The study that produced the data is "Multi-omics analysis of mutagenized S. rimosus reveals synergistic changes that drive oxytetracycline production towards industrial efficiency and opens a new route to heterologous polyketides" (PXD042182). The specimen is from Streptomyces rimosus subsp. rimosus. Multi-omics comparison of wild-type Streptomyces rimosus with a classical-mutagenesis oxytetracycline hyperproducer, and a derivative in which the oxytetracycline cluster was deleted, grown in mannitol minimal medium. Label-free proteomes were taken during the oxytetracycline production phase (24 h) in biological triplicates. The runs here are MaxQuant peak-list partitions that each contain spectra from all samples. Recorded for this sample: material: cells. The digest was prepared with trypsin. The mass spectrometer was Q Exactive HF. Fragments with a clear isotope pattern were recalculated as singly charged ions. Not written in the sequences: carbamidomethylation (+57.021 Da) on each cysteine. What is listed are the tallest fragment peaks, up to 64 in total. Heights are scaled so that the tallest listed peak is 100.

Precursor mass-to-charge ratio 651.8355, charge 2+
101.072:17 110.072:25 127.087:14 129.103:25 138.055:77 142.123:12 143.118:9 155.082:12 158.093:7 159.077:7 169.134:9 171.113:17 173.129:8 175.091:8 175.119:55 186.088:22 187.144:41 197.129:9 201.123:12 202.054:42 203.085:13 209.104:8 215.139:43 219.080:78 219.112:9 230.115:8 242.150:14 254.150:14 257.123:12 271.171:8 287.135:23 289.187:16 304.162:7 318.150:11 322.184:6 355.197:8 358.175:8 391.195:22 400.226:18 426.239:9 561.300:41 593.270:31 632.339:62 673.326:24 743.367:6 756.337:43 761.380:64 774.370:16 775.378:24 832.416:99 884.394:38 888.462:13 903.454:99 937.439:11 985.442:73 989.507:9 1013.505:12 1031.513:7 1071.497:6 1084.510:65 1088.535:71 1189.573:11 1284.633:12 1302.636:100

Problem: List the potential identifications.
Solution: LTGQAAEAGLSER
Confidence in the match: near certain
Lower-ranked matches: none

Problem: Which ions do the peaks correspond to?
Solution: 175.119 y1 | 304.162 y2 | 391.195 y3 | 561.300 y5 | 632.339 y6 | 761.380 y7 | 832.416 y8 | 903.454 y9 | 1031.513 y10 | 1088.535 y11 | 1189.573 y12 | 215.139 b2 | 158.093 y1-NH3 | 287.135 y2-NH3 | 743.367 y7-H2O | 1013.505 y10-H2O | 197.129 b2-H2O | 254.150 b3-H2O | 187.144 a2 | 143.118 int GL-CO | 159.077 int TG | 171.113 int GL | 173.129 int LS-CO | 186.088 int GQ | 201.123 int LS | 242.150 int AGL | 257.123 int GQA | 358.175 int TGQA | 101.072 immonium Q